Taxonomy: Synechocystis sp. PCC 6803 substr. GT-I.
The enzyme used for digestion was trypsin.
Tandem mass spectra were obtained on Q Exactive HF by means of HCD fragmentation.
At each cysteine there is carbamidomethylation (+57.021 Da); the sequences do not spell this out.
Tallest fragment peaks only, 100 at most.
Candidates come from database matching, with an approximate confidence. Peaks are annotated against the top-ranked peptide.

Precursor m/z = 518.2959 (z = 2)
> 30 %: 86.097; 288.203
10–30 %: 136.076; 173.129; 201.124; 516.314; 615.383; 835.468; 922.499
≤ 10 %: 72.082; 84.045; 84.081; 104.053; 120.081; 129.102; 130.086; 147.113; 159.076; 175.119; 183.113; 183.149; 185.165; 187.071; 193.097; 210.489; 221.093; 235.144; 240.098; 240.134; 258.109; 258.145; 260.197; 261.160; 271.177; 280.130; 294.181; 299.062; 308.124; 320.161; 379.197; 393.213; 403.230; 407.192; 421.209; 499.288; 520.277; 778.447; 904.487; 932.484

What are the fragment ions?
* 175.119 = y1 +R
* 288.203 = y2 +L
* 403.230 = y3 +D
* 516.314 = y4 +L
* 615.383 = y5 +V
* 778.447 = y6 +Y
* 835.468 = y7 +G
* 922.499 = y8 +S
* 201.124 = b2 +IS
* 258.145 = b3 +G
* 421.209 = b4 +Y
* 520.277 = b5 +V
* 271.177 = y2-NH3
* 499.288 = y4-NH3
* 904.487 = y8-H2O
* 183.113 = b2-H2O
* 240.134 = b3-H2O
* 173.129 = a2
* 393.213 = a4
* 193.097 = internal GY-CO
* 221.093 = internal GY
* 308.124 = internal SGY
* 320.161 = internal GYV
* 407.192 = internal SGYV
* 72.082 = V immonium
* 86.097 = L/I immonium
* 136.076 = Y immonium

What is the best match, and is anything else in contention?
ISGYVLDLR
Estimated probability: 99%